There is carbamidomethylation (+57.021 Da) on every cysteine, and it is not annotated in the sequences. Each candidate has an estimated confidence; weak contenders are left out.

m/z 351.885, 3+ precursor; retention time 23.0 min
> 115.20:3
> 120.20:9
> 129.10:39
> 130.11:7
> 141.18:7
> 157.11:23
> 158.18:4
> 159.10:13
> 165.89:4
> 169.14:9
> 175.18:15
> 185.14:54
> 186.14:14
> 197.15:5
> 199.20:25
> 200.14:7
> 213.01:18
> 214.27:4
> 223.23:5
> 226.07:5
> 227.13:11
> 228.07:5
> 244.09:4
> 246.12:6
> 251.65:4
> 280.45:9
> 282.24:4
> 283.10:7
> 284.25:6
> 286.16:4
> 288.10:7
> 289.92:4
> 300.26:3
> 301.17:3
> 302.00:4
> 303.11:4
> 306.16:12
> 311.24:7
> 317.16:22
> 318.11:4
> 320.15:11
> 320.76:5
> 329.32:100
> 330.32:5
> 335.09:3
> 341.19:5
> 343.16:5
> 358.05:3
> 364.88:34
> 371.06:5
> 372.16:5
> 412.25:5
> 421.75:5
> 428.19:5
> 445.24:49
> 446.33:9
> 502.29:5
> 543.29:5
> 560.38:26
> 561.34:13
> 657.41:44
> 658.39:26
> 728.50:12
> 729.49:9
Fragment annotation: 175.18 [y1]; 246.12 [y2]; 317.16 [y3]; 159.10 [y3++]; 445.24 [y4]; 560.38 [y5]; 657.41 [y6]; 329.32 [y6++]; 728.50 [y7]; 364.88 [y7++]; 213.01 [b2]; 199.20 [b4++]; 157.11 [y1-H2O]; 185.14 [a2]; 446.33 [y4 iso1]; 561.34 [y5 iso1]
First choice: VLIAPDKAAR
Estimated probability: 99%
PTMs: none | Molecular formula: C47H84N14O13 | Monoisotopic mass: 1052.6342 Da | Explained intensity: 58% | Bond coverage: 8 of 9 | Precursor neutral mass: 1052.633 Da

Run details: The specimen is from Methylorubrum extorquens PA1. Recorded for this sample: strain: PA1; material: bacterial cells; setting: in planta (Arabidopsis thaliana phyllosphere). Peptides were generated by digestion with trypsin. Acquired on Orbitrap Fusion with HCD. Fragments were measured at unit resolution, so match them within 0.5 m/z.